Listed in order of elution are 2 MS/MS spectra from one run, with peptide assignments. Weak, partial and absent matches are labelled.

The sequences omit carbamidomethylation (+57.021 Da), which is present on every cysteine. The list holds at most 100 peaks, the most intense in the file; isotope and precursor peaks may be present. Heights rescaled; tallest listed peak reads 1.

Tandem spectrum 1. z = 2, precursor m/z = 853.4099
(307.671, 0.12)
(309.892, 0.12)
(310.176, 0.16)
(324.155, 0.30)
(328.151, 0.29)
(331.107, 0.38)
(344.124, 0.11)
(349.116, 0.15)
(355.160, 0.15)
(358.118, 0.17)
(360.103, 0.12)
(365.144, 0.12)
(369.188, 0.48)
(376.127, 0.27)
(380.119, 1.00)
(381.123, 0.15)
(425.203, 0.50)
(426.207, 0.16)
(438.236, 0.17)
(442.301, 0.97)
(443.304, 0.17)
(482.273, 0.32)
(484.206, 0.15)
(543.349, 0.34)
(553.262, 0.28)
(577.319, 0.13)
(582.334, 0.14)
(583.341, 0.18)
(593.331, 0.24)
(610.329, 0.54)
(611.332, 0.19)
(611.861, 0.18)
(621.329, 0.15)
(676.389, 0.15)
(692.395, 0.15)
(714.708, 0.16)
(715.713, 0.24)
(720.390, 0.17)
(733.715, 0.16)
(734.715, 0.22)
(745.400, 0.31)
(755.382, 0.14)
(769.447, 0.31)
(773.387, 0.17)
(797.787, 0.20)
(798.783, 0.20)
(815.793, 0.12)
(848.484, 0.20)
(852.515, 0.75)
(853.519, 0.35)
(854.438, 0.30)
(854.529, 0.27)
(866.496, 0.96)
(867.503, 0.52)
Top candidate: STCQSFEPPETPVVK
Confidence in the match: 80%
Not ruled out: none
Matched peaks: 442.301: y4, 543.349: y5, 769.447: y7, 866.496: y8, 349.116: b3, 848.484: y8-H2O, 331.107: b3-H2O, 324.155: internal EPP, 328.151: internal PET, 358.118: internal CQS-H2O, 376.127: internal CQS, 425.203: internal PPET, 426.207: internal PPET iso1, 443.304: y4 iso1, 867.503: y8 iso1

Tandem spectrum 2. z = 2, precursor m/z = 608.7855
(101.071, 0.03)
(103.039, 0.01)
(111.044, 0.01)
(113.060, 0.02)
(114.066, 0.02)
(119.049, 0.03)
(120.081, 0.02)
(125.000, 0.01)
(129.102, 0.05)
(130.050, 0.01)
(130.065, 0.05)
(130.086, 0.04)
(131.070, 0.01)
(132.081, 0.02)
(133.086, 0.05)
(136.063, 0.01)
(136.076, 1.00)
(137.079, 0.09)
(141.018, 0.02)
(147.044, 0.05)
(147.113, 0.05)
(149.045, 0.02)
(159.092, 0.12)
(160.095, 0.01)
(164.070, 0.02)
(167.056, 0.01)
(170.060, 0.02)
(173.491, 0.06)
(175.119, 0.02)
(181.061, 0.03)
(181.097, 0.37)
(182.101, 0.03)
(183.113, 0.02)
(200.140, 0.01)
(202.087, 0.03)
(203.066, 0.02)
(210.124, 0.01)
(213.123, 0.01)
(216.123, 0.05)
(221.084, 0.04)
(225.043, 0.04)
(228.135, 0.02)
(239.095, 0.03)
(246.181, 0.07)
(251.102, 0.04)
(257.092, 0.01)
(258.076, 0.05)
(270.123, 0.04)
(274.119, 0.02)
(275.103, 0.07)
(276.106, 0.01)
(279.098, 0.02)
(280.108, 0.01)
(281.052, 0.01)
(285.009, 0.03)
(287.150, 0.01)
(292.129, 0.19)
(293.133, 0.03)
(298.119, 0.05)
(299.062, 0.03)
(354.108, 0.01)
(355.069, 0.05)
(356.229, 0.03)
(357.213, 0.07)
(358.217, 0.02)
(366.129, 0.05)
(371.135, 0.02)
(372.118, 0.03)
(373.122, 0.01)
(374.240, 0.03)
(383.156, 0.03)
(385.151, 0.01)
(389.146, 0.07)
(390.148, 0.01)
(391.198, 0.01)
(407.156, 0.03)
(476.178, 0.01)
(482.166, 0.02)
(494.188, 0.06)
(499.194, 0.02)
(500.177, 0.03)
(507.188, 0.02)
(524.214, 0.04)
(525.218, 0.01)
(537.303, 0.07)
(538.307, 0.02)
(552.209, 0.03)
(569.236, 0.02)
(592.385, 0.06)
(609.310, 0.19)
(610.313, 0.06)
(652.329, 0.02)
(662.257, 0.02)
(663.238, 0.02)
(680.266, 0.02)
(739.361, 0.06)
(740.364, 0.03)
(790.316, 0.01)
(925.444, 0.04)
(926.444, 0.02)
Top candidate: YQWSDYQVK
Confidence in the match: 98%
Not ruled out: none
Precursor error: +0.3 ppm
Matched peaks: 147.113: y1, 246.181: y2, 374.240: y3, 537.303: y4, 652.329: y5, 739.361: y6, 925.444: y7, 292.129: b2, 680.266: b5, 129.102: y1-H2O, 130.086: y1-NH3, 356.229: y3-H2O, 357.213: y3-NH3, 274.119: b2-H2O, 275.103: b2-NH3, 662.257: b5-H2O, 663.238: b5-NH3, 200.140: internal QV-CO, 203.066: internal SD, 228.135: internal QV, 251.102: internal DY-CO, 279.098: internal DY, 366.129: internal SDY, 371.135: internal WSD-H2O, 389.146: internal WSD, 391.198: internal YQV, 407.156: internal DYQ, 494.188: internal SDYQ, 552.209: internal WSDY, 101.071: immonium Q, 136.076: immonium Y, 159.092: immonium W, 137.079: immonium Y iso1, 160.095: immonium W iso1, 276.106: b2-NH3 iso1, 293.133: b2 iso1, 358.217: y3-NH3 iso1, 390.148: internal WSD iso1, 538.307: y4 iso1, 740.364: y6 iso1, 926.444: y7 iso1

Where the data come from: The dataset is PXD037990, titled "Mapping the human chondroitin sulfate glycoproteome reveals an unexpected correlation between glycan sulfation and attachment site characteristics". Glycoproteomic method development for site-specific sequencing of chondroitin sulfate chains on proteoglycan core proteins from human urine of healthy individuals. Enriched glycopeptides from one urine sample were partially (30 s) or exhaustively (3 h) depolymerized with chondroitinase ABC, and a second sample was treated with heparinase only to analyse intact chondroitin sulfate glycopeptides. Experimental condition: organism: Homo sapiens; material: urine; clinical group: healthy; extract: strong anion exchange enriched chondroitin sulfate glycopeptides. The digesting enzyme was trypsin. The instrument in this experiment was Orbitrap Fusion; ions were fragmented by HCD.